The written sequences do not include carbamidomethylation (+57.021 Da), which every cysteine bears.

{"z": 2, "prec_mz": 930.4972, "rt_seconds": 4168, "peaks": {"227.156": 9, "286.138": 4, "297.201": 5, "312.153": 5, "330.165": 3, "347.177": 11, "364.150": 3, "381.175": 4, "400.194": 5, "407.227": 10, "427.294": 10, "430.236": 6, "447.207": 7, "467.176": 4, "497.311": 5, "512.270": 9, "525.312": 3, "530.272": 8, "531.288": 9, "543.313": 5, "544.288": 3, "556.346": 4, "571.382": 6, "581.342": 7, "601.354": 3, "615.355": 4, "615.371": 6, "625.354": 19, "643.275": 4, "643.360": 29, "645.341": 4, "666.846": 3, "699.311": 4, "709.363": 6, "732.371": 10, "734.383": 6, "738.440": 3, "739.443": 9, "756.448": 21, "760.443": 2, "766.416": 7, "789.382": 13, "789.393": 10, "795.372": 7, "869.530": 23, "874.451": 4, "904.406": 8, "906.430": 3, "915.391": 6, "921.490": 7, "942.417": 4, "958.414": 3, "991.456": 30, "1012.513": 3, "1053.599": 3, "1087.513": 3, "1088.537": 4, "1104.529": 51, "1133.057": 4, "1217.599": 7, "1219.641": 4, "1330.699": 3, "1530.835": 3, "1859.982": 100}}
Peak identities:
1859.982  p
1104.529  y10
991.456  y9
643.360  b6
869.530  b8
756.448  b7
625.354  b6-H2O
732.371  y6
789.393  y7
407.227  y3
512.270  b5-H2O
530.272  b5
904.406  y8
1217.599  y11
921.490  p-H2O^2
709.363  y13^2
615.371  a6
312.153  b3-H2O
645.341  y5
1053.599  b10-H2O
330.165  b3
544.288  y4
1330.699  y12
1087.513  y10-NH3
738.440  b7-H2O
1530.835  y14
Top candidate: ITDLSLILSDGSTHPYK
Assignment confidence: almost certain, 99%
Chemical formula: C83H134N20O28; Precursor error: +6.6 ppm; Share of listed intensity explained: 66%; Backbone bonds with an ion: 12 of 16; Organism: Flavobacterium johnsoniae; Order taken from the database: I1-D3, P15-K17

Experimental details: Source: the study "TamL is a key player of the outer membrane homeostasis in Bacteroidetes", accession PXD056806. The sample derives from Flavobacterium johnsoniae. Conditions of this sample: medium: CYE medium. Protease used: trypsin. MS instrument: timsTOF Pro.